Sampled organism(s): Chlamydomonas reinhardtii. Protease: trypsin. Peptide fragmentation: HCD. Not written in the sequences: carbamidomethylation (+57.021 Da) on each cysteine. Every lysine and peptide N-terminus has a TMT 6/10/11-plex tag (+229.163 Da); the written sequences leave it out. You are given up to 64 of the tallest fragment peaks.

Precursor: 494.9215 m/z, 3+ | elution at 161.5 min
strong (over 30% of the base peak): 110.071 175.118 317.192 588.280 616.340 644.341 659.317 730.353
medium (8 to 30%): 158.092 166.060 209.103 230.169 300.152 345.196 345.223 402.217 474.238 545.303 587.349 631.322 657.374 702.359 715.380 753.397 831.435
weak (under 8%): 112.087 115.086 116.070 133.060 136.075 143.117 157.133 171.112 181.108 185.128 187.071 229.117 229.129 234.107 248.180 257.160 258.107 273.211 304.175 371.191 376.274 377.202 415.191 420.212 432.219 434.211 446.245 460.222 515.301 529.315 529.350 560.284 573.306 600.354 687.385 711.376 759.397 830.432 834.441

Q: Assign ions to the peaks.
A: {"110.071": "imm H", "175.118": "y1", "588.280": "b3", "659.317": "b4", "730.353": "b5", "616.340": "y6", "317.192": "y3", "230.169": "intact tag", "631.322": "a4", "158.092": "y1-NH3", "545.303": "y5", "474.238": "b2", "209.103": "int. AH", "345.196": "b1", "702.359": "a5", "753.397": "y7", "300.152": "int. ALD", "181.108": "int. AH-CO", "112.087": "imm R-NH3", "229.129": "y2-NH3", "432.219": "y4", "560.284": "a3", "377.202": "y7++", "446.245": "a2", "229.117": "int. LD", "434.211": "b6++", "187.071": "int. DA", "185.128": "int. AL", "371.191": "int. ALDA", "157.133": "int. AL-CO", "258.107": "int. DAA", "415.191": "y4-NH3"}

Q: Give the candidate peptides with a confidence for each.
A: DENAAHALDAAR - 99%
Probably mixed in: DDIAAVR, charge 2, m/z 494.79; its peaks: y3 345.223, b2 460.222, b3 573.306, b4 644.341, b5 715.380